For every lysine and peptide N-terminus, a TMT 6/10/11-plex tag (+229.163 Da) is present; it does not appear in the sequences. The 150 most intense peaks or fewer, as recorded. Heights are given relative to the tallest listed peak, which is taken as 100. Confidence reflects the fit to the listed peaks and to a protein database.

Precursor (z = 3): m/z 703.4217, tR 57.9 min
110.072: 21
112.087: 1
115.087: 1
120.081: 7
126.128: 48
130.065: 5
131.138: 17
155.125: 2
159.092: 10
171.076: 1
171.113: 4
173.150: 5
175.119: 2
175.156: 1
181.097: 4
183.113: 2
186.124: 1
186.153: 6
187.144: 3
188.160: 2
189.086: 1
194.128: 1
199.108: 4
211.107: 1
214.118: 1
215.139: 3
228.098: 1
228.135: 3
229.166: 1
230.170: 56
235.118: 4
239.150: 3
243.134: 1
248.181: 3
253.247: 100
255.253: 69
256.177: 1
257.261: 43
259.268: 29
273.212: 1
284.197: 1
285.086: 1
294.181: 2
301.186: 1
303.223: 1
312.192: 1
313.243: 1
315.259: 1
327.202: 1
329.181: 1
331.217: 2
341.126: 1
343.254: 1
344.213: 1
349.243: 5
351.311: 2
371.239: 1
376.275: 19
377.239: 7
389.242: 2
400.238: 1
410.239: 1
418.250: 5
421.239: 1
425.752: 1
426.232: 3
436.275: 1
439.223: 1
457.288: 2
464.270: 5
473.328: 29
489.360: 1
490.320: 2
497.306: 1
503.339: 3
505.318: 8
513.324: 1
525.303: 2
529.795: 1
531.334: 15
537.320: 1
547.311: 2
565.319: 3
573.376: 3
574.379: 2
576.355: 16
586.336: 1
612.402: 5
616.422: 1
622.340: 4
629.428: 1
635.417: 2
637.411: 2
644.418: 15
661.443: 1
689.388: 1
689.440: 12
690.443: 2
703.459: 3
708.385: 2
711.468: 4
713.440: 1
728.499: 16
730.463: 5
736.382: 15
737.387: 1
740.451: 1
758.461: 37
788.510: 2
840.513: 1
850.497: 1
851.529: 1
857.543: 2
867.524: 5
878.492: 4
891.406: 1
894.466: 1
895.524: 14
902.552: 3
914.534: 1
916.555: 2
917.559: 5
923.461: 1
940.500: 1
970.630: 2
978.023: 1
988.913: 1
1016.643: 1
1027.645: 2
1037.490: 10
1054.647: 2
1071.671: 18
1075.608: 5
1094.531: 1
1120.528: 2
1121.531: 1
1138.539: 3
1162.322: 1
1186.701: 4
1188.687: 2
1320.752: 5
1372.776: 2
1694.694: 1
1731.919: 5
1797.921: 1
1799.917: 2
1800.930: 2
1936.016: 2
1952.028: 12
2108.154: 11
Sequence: TSLLNHPTLNVIAEK
Probability: 0.99
PTMs: only the fixed ones
Error: +1.2 ppm
Bond coverage: 13 of 14
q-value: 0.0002
Order not fixed by the main ion series: P7-T8
Fragment ions: 110.072 is H immonium, 126.128 is reporter ion, 131.138 is reporter ion, 230.170 is whole tag, 284.197 is int(VIA), 294.181 is int(PTL-H2O), 303.223 is a1, 312.192 is int(PTL), 327.202 is int(LNV), 329.181 is int(TLN), 331.217 is b1, 376.275 is y1, 400.238 is b2-H2O, 418.250 is b2, 426.232 is int(PTLN), 503.339 is a3, 505.318 is y2, 513.324 is b3-H2O, 525.303 is int(PTLNV), 531.334 is b3, 547.311 is b8++, 576.355 is y3, 616.422 is a4, 644.418 is b4, 689.440 is y4, 690.443 is y4 13C, 730.463 is a5, 740.451 is b5-H2O, 758.461 is b5, 788.510 is y5, 867.524 is a6, 878.492 is b6-NH3, 895.524 is b6, 902.552 is y6, 1075.608 is b8-H2O, 1188.687 is b9-H2O, 1320.752 is b10
Looks chimeric with: FSTGNWDTLEVRPK (3+, m/z 703.39): 464.270 is b2, 473.328 is y2, 565.319 is b3, 622.340 is b4, 629.428 is y3, 728.499 is y4, 736.382 is b5, 857.543 is y5, 970.630 is y6, 1037.490 is b7, 1071.671 is y7, 1138.539 is b8, 1186.701 is y8, 1372.776 is y9, 1731.919 is y13

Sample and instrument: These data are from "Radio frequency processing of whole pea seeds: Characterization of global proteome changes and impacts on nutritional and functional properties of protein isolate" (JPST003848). Organism(s): Lathyrus oleraceus subsp. oleraceus. Sample conditions: material: seed protein isolate. The digestion used trypsin. Spectrometer: Q Exactive.